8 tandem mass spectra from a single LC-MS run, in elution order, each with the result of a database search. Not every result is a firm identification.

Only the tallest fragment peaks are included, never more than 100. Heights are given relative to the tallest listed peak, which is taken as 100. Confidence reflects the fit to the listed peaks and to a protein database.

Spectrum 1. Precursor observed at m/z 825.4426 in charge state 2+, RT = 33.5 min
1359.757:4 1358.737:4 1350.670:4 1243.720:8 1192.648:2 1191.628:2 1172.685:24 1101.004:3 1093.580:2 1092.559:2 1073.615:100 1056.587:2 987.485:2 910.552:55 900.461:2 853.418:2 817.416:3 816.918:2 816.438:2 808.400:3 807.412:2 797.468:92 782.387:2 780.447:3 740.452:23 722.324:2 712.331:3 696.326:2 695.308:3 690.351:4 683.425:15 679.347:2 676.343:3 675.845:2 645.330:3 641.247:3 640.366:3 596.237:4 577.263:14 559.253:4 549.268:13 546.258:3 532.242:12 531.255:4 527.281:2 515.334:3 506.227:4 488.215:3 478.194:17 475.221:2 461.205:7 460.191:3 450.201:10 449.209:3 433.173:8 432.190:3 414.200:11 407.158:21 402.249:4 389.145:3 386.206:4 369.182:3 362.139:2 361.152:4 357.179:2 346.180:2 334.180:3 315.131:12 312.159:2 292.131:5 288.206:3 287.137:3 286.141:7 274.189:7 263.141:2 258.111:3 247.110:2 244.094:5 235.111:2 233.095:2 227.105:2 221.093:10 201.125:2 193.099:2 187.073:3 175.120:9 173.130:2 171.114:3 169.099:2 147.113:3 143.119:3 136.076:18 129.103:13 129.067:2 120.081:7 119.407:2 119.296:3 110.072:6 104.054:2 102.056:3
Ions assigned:
- y1, 175.120
- y2, 288.206
- y3, 402.249
- y4, 515.334
- y6, 683.425
- y7, 740.452
- y8, 797.468
- y9, 910.552
- y10, 1073.615
- y11, 1172.685
- y12, 1243.720
- y13, 1358.737
- b2, 221.093
- b3, 292.131
- b4, 407.158
- b5, 478.194
- b6, 577.263
- b8, 853.418
- y8-NH3, 780.447
- y10-NH3, 1056.587
- b4-H2O, 389.145
- b6-H2O, 559.253
- b7-H2O, 722.324
- a2, 193.099
- a5, 450.201
- a6, 549.268
- prec-H2O(2+), 816.438
- prec-NH3(2+), 816.918
- GA internal, 129.067
- AV-CO internal, 143.119
- PA internal, 169.099
- AV internal, 171.114
- AD internal, 187.073
- GAD internal, 244.094
- ADA internal, 258.111
- VY internal, 263.141
- DAV internal, 286.141
- GADA internal, 315.131
- AVY internal, 334.180
- ADAV internal, 357.179
- DAVY internal, 449.209
- immonium Y, 136.076
- prec-NH3(2+) M+1, 817.416
Best match: YGADAVYLGGPALNLR
Conf.: 99%

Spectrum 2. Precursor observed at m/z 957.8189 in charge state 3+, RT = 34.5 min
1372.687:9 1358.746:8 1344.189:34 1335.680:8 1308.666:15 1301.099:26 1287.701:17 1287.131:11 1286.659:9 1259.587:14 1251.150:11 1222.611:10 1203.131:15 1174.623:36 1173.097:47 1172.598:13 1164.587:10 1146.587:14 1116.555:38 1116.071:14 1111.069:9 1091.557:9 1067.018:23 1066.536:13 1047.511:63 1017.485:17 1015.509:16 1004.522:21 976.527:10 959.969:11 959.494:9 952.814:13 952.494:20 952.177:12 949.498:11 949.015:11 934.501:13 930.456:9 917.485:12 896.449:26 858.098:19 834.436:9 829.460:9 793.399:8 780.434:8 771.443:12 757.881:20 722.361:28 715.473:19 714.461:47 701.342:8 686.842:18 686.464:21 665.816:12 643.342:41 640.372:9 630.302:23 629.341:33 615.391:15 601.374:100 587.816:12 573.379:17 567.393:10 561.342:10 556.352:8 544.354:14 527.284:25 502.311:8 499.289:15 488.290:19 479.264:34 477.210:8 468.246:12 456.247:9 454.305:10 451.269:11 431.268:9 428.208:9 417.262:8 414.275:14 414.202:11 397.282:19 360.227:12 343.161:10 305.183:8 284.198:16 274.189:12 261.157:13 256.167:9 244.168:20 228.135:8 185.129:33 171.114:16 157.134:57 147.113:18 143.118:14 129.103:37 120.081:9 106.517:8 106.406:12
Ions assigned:
- y1, 147.113
- y3, 417.262
- y5, 629.341
- y7, 829.460
- y8, 976.527
- y9, 1091.557
- y18(2+), 1047.511
- y24(3+), 858.098
- b2, 171.114
- y1-H2O, 129.103
- y8-NH3, 959.494
- y18-CH4SO(2+), 1015.509
- a2, 143.118
- immonium F, 120.081
Best match: AVEPGPGGLPPFTNDAM[Oxidation]IDFTVPDNRK
Conf.: 90%
Probably mixed in: AIADGVIVVDKTMSSGFNMYKPADVNK (3+, m/z 957.49): b2 185.129, b3 256.167, y2 261.157, y3 360.227, b6 527.284, b7 640.372, y6 643.342, y7 771.443, y8 934.501

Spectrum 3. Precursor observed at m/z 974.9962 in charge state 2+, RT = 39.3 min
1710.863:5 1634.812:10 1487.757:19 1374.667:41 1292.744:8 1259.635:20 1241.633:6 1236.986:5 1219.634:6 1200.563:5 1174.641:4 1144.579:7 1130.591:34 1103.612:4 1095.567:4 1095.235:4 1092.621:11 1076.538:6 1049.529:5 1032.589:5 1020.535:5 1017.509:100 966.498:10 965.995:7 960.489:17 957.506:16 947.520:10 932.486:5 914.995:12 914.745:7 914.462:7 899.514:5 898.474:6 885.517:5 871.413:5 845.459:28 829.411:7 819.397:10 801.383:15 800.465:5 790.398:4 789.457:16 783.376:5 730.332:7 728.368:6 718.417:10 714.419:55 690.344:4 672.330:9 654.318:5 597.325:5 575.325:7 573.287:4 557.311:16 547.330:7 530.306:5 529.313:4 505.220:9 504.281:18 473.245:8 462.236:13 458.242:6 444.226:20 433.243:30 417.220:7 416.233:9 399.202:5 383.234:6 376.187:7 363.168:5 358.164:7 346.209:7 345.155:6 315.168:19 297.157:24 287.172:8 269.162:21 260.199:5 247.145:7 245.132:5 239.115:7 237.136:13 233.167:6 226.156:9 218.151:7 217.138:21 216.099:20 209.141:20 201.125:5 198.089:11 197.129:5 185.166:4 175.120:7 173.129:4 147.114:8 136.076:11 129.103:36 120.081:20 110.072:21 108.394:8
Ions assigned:
- y1, 147.114
- y2, 218.151
- y3, 346.209
- y4, 433.243
- y5, 504.281
- y7, 714.419
- y8, 845.459
- y9, 960.489
- y10, 1017.509
- y11, 1130.591
- y12, 1259.635
- y13, 1374.667
- y14, 1487.757
- y15, 1634.812
- b3, 216.099
- b4, 315.168
- b5, 462.236
- b6, 575.325
- b7, 690.344
- b8, 819.397
- b9, 932.486
- y1-H2O, 129.103
- y2-NH3, 201.125
- y12-H2O, 1241.633
- b3-H2O, 198.089
- b4-H2O, 297.157
- b5-H2O, 444.226
- b6-H2O, 557.311
- b7-H2O, 672.330
- b8-H2O, 801.383
- b9-H2O, 914.462
- a4, 287.172
- a6, 547.330
- prec-H2O(2+), 965.995
- VF internal, 247.145
- LDE internal, 358.164
- FLD internal, 376.187
- immonium F, 120.081
- prec-H2O(2+) M+1, 966.498
Best match: GGTVFLDEIGDMPLASQAK
Conf.: 99%

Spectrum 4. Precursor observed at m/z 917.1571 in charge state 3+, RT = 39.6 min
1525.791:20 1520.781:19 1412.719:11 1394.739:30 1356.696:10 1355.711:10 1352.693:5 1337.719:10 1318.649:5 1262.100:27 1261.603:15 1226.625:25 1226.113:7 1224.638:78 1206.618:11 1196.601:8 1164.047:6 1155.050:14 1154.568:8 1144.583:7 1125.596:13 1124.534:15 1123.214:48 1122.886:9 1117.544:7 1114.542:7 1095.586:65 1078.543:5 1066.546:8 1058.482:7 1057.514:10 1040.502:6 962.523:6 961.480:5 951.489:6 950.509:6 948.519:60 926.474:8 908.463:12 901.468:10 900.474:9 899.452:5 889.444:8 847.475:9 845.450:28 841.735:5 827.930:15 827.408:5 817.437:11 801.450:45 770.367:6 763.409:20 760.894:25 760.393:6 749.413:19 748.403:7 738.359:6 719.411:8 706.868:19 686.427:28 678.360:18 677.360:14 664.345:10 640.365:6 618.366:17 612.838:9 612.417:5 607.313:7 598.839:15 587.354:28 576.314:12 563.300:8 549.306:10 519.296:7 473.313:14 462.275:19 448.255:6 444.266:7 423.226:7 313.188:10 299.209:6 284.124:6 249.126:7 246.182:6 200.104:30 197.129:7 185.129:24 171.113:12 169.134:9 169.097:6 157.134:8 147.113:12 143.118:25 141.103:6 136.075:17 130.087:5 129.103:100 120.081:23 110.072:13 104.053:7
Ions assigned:
- y1, 147.113
- y2, 246.182
- y5, 473.313
- y6, 587.354
- y7, 686.427
- y8, 801.450
- y9, 948.519
- y10, 1095.586
- y12, 1337.719
- y13, 1394.739
- y19(2+), 1066.546
- y21(2+), 1144.583
- y22(2+), 1226.113
- b2, 171.113
- b3, 299.209
- b4, 462.275
- b5, 519.296
- b6, 618.366
- b7, 719.411
- b9, 962.523
- b10, 1125.596
- b10(2+), 563.300
- b11(2+), 612.838
- b12, 1355.711
- b12(2+), 678.360
- b13, 1412.719
- b13(2+), 706.868
- b14, 1525.791
- b14(2+), 763.409
- b15(2+), 827.930
- b16(2+), 901.468
- y1-H2O, 129.103
- y1-NH3, 130.087
- y11-H2O, 1206.618
- b3-H2O(2+), 141.103
- b4-H2O, 444.266
- a2, 143.118
- KYGV internal, 448.255
- immonium M, 104.053
- immonium F, 120.081
- immonium Y, 136.075
Best match: GLKYGVTKDYVMGIEFFDVNGGLVK
Conf.: 99%

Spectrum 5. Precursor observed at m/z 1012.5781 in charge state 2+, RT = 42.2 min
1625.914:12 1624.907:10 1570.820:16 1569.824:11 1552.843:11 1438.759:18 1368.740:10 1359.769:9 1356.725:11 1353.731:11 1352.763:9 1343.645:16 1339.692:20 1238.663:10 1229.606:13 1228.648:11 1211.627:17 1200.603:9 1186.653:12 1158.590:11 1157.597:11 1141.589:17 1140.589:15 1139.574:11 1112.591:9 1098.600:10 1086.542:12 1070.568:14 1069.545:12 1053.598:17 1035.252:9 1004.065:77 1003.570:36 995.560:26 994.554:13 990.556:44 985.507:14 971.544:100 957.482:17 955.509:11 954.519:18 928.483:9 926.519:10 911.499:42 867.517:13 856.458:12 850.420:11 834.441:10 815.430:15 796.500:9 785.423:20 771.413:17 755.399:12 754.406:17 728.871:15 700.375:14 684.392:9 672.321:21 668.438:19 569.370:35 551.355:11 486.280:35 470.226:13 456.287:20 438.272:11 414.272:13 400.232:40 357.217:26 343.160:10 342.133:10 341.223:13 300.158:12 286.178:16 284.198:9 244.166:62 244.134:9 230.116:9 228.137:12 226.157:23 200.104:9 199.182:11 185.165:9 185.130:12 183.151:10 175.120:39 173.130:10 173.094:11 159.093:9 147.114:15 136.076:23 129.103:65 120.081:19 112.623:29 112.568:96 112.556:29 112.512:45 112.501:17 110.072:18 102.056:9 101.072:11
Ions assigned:
- y1, 175.120
- y4, 400.232
- y7, 684.392
- y8, 771.413
- y10, 971.544
- y10(2+), 486.280
- y12, 1157.597
- y13, 1228.648
- y14, 1356.725
- y19(2+), 926.519
- b2, 173.094
- b3, 286.178
- b4, 357.217
- b5, 456.287
- b6, 569.370
- b7, 668.438
- b8, 796.500
- b11, 1053.598
- b17, 1624.907
- y8-NH3, 754.406
- y10-NH3, 954.519
- y11-NH3, 1069.545
- y12-NH3, 1140.589
- y13-NH3, 1211.627
- y14-NH3, 1339.692
- y15-NH3, 1438.759
- b5-H2O, 438.272
- b6-H2O, 551.355
- prec-H2O(2+), 1003.570
- prec-NH3(2+), 1004.065
- LAV internal, 284.198
- LVQ internal, 341.223
- immonium Q, 101.072
- y12-NH3 M+1, 1141.589
- b17 M+1, 1625.914
Best match: TALAVLVQAADSISGARPGAR
Conf.: 99%

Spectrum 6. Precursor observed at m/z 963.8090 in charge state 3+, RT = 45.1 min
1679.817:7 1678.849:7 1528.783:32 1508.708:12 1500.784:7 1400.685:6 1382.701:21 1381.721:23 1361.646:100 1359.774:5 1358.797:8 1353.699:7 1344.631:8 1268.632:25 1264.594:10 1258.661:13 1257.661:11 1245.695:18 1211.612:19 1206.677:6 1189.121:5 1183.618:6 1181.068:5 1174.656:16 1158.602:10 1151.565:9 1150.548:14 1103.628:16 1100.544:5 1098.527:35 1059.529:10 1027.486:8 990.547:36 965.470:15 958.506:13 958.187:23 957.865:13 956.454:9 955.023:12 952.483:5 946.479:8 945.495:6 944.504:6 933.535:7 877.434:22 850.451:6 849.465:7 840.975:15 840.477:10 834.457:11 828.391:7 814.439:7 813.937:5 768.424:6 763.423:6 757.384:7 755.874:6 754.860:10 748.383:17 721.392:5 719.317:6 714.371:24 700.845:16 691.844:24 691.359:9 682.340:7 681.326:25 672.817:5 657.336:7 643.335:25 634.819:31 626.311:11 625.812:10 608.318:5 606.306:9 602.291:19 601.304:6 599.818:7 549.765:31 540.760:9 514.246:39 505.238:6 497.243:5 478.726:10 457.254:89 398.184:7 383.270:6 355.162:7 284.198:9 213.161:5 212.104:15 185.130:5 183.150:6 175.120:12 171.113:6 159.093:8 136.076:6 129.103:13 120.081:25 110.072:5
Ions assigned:
- y1, 175.120
- y4, 457.254
- y5, 643.335
- y6, 714.371
- y7, 877.434
- y9, 1150.548
- y10, 1264.594
- y11, 1361.646
- y11(2+), 681.326
- y12, 1508.708
- y12(2+), 754.860
- b5, 602.291
- b7, 828.391
- b8, 956.454
- b8(2+), 478.726
- b9, 1027.486
- b9(2+), 514.246
- b10, 1098.527
- b10(2+), 549.765
- b11, 1211.612
- b11(2+), 606.306
- b12, 1268.632
- b12(2+), 634.819
- b13, 1381.721
- b13(2+), 691.359
- b14, 1528.783
- y5-NH3, 626.311
- y11-NH3, 1344.631
- y11-NH3(2+), 672.817
- b9-H2O(2+), 505.238
- b10-H2O(2+), 540.760
- b12-H2O(2+), 625.812
- a11, 1183.618
- a14, 1500.784
- IG internal, 171.113
- AI internal, 185.130
- PN internal, 212.104
- IGL internal, 284.198
- PEQ internal, 355.162
- PNW internal, 398.184
- PNWSYA internal, 719.317
- immonium F, 120.081
- immonium Y, 136.076
- immonium W, 159.093
Best match: DRTQTPEQAAIGLFPNWSYAWPANR
Conf.: 99%

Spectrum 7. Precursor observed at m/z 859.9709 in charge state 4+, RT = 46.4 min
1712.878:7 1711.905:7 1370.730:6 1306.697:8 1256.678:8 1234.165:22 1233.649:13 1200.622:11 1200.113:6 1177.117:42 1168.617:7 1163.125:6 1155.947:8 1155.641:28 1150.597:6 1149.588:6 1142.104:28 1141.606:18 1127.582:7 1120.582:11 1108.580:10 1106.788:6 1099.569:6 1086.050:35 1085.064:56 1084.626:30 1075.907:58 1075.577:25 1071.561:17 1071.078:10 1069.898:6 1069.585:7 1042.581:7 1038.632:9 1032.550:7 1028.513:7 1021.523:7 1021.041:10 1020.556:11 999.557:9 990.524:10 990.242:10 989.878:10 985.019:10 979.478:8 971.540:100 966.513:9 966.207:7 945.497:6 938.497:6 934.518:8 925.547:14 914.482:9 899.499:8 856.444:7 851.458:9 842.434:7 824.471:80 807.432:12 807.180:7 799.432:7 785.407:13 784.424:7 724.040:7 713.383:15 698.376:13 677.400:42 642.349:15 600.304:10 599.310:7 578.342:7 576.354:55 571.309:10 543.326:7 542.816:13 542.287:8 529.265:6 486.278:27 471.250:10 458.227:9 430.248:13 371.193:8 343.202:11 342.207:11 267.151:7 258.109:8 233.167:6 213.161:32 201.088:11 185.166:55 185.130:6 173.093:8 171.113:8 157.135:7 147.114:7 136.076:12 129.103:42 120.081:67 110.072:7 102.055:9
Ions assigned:
- y1, 147.114
- y5, 576.354
- y6, 677.400
- y7, 824.471
- y8, 971.540
- y8(2+), 486.278
- y9, 1084.626
- y9(2+), 542.816
- y10, 1155.641
- y10(2+), 578.342
- y14(2+), 799.432
- y17(2+), 934.518
- y21(2+), 1149.588
- y22(2+), 1200.113
- y23(2+), 1256.678
- y29(3+), 1032.550
- y30(3+), 1075.577
- y31(3+), 1108.580
- b2, 213.161
- b3, 342.207
- b4, 471.250
- b5, 542.287
- b6, 599.310
- b7, 698.376
- b9, 925.547
- b10, 1038.632
- b15(2+), 785.407
- b17, 1711.905
- b17(2+), 856.444
- b19(2+), 985.019
- b21(2+), 1085.064
- b22(2+), 1141.606
- b23(2+), 1177.117
- b24(2+), 1233.649
- y1-H2O, 129.103
- y7-NH3, 807.432
- y18-NH3(2+), 990.524
- b23-NH3(2+), 1168.617
- a2, 185.166
- a6, 571.309
- IA-CO internal, 157.135
- EA-CO internal, 173.093
- IA internal, 185.130
- EA internal, 201.088
- EAG internal, 258.109
- PFGK internal, 430.248
- KEAE internal, 458.227
- immonium E, 102.055
- immonium F, 120.081
- y30(3+) M+1, 1075.907
- b22(2+) M+1, 1142.104
- y22(2+) M+1, 1200.622
Best match: IVEEAGVKVLTDDAEAAKEAEIAIFFTPFGKK
Conf.: 50%
Close rivals: IVEEAGVKVITDDAEAAKEAEIAIFFTPFGKK (confidence 50%)

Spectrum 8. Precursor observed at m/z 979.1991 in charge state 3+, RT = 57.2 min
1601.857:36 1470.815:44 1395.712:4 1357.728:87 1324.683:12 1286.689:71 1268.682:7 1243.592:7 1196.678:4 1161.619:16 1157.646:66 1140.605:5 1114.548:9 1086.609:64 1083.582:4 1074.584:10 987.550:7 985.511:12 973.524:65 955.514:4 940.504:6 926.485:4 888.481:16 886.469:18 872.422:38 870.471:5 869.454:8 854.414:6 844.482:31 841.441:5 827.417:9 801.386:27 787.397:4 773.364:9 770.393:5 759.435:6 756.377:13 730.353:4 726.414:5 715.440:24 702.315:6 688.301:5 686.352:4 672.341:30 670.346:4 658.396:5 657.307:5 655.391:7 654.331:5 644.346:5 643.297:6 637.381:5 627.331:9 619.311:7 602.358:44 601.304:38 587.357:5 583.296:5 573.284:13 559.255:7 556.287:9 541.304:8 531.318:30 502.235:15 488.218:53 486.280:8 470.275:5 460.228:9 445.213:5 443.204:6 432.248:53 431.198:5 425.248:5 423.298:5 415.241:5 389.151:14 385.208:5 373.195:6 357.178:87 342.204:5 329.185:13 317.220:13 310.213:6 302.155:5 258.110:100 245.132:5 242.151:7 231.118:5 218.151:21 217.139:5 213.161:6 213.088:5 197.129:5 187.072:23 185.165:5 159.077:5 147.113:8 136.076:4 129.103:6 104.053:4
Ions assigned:
- y5, 587.357
- y6, 658.396
- y7, 759.435
- y8, 888.481
- y9, 987.550
- y10, 1074.584
- y11, 1161.619
- y12, 1324.683
- y13, 1395.712
- b2, 213.161
- b3, 342.204
- b5, 619.311
- b7, 787.397
- b8, 886.469
- y4-H2O, 470.275
- y8-H2O, 870.471
- y12-NH3(2+), 654.331
- b5-H2O, 601.304
- b8-NH3, 869.454
- a2, 185.165
- prec-NH3(3+), 973.524
- immonium M, 104.053
- immonium Y, 136.076
Best match: IVEYNPAVPVLIMTAYSSVETAVEALR
Conf.: 99%
Probably mixed in: DAAVMLAEALEEIAVDVAK (2+, m/z 979.52): y1 147.113, b2 187.072, y2 218.151, b3 258.110, y3 317.220, b4 357.178, y4 432.248, b5 488.218, y5 531.318, y6 602.358, b7 672.341, y7 715.440, b8 801.386, y8 844.482, b9 872.422, b10 985.511, y10 1086.609, b11 1114.548, y11 1157.646, b12 1243.592, y12 1286.689, y13 1357.728, y14 1470.815, y15 1601.857

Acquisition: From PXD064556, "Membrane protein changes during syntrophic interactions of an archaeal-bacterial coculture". Species listed for the study: Nitratidesulfovibrio vulgaris str. Hildenborough and Methanococcus maripaludis S2. Experimental condition: material: whole cells; medium: CCMA medium, anaerobic, 37 °C; time: stationary phase. Proteins were proteolysed with trypsin. Which instrument and fragmentation? Orbitrap Exploris 480 and HCD.